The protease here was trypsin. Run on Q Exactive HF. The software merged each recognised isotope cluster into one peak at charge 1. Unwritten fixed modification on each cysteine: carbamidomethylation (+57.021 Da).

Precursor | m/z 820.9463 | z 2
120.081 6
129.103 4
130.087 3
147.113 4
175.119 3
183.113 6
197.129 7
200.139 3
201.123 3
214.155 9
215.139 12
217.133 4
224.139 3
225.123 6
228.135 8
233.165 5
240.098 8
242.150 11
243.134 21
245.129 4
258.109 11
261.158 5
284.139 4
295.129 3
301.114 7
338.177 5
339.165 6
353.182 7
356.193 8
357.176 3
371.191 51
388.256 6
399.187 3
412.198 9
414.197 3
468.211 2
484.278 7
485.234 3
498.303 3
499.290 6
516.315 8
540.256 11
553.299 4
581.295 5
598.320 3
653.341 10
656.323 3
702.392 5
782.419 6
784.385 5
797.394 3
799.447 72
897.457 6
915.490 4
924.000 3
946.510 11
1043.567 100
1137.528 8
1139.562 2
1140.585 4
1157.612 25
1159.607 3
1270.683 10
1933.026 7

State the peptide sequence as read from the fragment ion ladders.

For precursor m/z 820.9463 and charge 2+: neutral mass 1639.878 Da.

y series | from C-terminus | start H2O + H+ (19.018):
y1 147.113: +128.095 = K
y3 388.256: +241.143 = a gap consistent with L/I + Q
y4 516.315: +128.059 = Q
y5 702.392: +186.077 = W
y6 799.447: +97.055 = P
y7 946.510: +147.063 = F
y8 1043.567: +97.057 = P
y9 1157.612: +114.045 = N
y10 1270.683: +113.071 = L/I
Intact peptide (MH+) less the final y ion: 370.20 = an unassigned stretch

From a start of one proton (1.007), the b ions read from the N-terminal end:
b2 243.134: +242.127 = a gap consistent with E + L/I, or K + N
b3 371.191: +128.057 = Q
b4 484.278: +113.087 = L/I
b5 598.320: +114.042 = N

Putting the steps together: [gap 242.127]QLNPFPWQ[gap 241.143]K. This is not a full sequence. Leu and Ile weigh the same, so both are written L.

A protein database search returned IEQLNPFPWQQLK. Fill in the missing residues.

The gap of 242.127 is IE, calculated 242.127.
The gap of 241.143 is QL, calculated 241.143.
Peptide mass: 1639.872 Da (calculated).

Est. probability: 0.99
Fragment assignments:
m/z 147.113: y1
m/z 388.256: y3
m/z 516.315: y4
m/z 702.392: y5
m/z 799.447: y6
m/z 946.510: y7
m/z 1043.567: y8
m/z 1157.612: y9
m/z 1270.683: y10
m/z 243.134: b2
m/z 371.191: b3
m/z 484.278: b4
m/z 598.320: b5
m/z 129.103: y1-H2O
m/z 130.087: y1-NH3
m/z 498.303: y4-H2O
m/z 499.290: y4-NH3
m/z 782.419: y6-NH3
m/z 1140.585: y9-NH3
m/z 225.123: b2-H2O
m/z 353.182: b3-H2O
m/z 581.295: b5-NH3
m/z 215.139: a2
m/z 200.139: LN-CO internal
m/z 214.155: QL-CO internal
m/z 217.133: PF-CO internal
m/z 228.135: LN internal
m/z 240.098: EQ-H2O internal
m/z 242.150: QL internal
m/z 245.129: PF internal
m/z 258.109: EQ internal
m/z 284.139: PW internal
m/z 356.193: QLN internal
m/z 412.198: PWQ internal
m/z 485.234: EQLN internal
m/z 540.256: PWQQ internal
m/z 653.341: PWQQL internal
m/z 656.323: PFPWQ internal
m/z 120.081: imm. F